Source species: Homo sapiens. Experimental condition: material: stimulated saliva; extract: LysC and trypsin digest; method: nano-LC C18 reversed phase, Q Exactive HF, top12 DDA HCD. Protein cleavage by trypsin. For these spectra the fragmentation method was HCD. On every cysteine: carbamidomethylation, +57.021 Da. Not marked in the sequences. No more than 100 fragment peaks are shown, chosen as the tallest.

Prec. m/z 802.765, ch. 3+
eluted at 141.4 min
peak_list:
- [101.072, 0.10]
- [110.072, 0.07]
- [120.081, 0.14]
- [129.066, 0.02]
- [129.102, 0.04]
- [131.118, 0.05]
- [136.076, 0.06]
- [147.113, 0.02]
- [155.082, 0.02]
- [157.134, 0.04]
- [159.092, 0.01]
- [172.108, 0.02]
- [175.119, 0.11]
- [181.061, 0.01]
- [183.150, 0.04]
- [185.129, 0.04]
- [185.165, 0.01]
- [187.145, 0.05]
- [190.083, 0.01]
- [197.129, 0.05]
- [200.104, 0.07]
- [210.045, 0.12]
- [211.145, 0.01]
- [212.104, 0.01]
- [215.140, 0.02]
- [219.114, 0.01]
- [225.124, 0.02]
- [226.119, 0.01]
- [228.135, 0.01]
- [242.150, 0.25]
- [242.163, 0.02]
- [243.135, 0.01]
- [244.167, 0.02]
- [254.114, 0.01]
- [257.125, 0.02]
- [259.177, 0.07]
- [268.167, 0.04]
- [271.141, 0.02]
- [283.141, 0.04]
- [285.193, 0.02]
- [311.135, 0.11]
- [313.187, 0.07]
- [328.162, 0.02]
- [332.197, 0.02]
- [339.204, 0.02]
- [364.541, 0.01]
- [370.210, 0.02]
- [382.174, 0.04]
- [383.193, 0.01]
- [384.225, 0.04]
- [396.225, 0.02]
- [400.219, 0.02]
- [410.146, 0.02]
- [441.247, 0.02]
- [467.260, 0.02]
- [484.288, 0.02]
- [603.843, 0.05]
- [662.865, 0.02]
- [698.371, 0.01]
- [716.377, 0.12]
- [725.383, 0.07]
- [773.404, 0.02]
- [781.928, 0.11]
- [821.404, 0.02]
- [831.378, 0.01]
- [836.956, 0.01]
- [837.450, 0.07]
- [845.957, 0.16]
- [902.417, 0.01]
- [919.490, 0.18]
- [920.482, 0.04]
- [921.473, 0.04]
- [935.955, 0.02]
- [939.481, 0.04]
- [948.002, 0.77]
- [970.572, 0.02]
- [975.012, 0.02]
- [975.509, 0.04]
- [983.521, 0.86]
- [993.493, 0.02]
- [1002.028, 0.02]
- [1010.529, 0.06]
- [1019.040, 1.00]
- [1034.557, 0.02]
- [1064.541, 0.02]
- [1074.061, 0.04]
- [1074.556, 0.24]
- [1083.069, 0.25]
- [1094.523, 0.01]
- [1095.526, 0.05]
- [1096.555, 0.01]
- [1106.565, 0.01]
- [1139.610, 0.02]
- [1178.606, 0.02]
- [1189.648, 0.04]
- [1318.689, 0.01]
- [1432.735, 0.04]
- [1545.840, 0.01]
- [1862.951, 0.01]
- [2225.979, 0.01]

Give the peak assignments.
{"175.12": "y1 +R", "603.84": "y9++", "725.38": "y11++ +NE", "781.93": "y12++ +L", "845.96": "y13++ +Q", "919.49": "y14++ +F", "948.00": "y15++ +G", "983.52": "y16++ +A", "1019.04": "y17++ +A", "1083.07": "y18++ +Q", "1139.61": "y19++ +L", "129.07": "b2 +GA", "242.15": "b3 +L", "370.21": "b4 +Q", "441.25": "b5 +A", "716.38": "b8 +AGF", "1189.65": "y9-NH3", "1318.69": "y10-NH3", "1432.74": "y11-NH3", "836.96": "y13-H2O++", "837.45": "y13-NH3++", "939.48": "y15-NH3++", "975.01": "y16-NH3++", "1010.53": "y17-NH3++", "1074.06": "y18-H2O++", "1074.56": "y18-NH3++", "101.07": "a2", "157.13": "int AL-CO", "172.11": "int QA-CO", "185.13": "int AL", "200.10": "int QA", "228.14": "int LN", "271.14": "int QAA", "313.19": "int ALQ", "328.16": "int QAAG", "384.23": "int ALQA", "120.08": "F immonium", "136.08": "Y immonium"}

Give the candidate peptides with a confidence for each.
GALQAAGFQLNEQLYQMIVRR
P(correct): 99%

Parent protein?
Calpain small subunit 2 (CAPNS2, Q96L46), residues 176 to 196.

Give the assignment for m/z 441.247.
The peak at m/z 441.247 belongs to b5, i.e. the first 5 residues (GALQA), charge 1+.

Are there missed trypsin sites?
1, on the C-terminal side of R20.